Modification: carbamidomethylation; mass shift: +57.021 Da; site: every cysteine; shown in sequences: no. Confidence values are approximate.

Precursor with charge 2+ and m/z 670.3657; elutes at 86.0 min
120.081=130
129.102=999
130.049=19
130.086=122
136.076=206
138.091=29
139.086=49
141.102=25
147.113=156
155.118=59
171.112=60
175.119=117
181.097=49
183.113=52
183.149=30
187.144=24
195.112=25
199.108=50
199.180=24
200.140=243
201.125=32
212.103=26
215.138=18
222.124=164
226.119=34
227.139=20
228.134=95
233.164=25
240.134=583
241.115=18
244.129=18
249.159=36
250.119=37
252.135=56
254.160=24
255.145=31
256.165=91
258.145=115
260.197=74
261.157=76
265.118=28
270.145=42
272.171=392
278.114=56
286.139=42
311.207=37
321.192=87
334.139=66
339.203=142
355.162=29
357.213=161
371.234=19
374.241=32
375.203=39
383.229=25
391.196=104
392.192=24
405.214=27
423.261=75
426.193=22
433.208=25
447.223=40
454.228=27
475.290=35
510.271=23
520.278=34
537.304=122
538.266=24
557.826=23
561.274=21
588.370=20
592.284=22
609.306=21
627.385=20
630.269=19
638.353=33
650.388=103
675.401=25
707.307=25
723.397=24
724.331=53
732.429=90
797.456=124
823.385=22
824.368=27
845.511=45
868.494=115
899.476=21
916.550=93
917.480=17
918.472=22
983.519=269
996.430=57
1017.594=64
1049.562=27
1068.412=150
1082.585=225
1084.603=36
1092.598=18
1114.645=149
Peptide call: EKVDAFLNYIK - 0.99
PTMs: none | Chemical formula: C63H98N14O18 | Monoisotopic mass: 1338.7184 Da | Mass error: -1.1 ppm | Intensity explained: 53% | Bonds covered: 9 of 10 | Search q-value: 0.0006 | Precursor neutral mass: 1338.717 Da
Assignments: 129.102 [y1-H2O], 240.134 [b2-H2O], 983.519 [y8], 1082.585 [y9], 136.076 [Y immonium], 357.213 [b3], 147.113 [y1], 339.203 [b3-H2O], 120.081 [F immonium], 797.456 [y6], 537.304 [y4], 130.086 [y1-NH3], 258.145 [b2], 868.494 [y7], 391.196 [LNY internal], 650.388 [y5], 423.261 [y3], 260.197 [y2], 334.139 [DAF internal], 286.139 [VDA internal], 447.223 [DAFL internal], 375.203 [FLN internal], 520.278 [y4-NH3], 454.228 [b4-H2O], 433.208 [VDAF internal], 538.266 [FLNY internal], 241.115 [b2-NH3], 917.480 [b8]

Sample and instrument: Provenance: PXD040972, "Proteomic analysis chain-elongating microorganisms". Digestion: trypsin. Spectra were acquired by HCD fragmentation; the instrument was Q Exactive.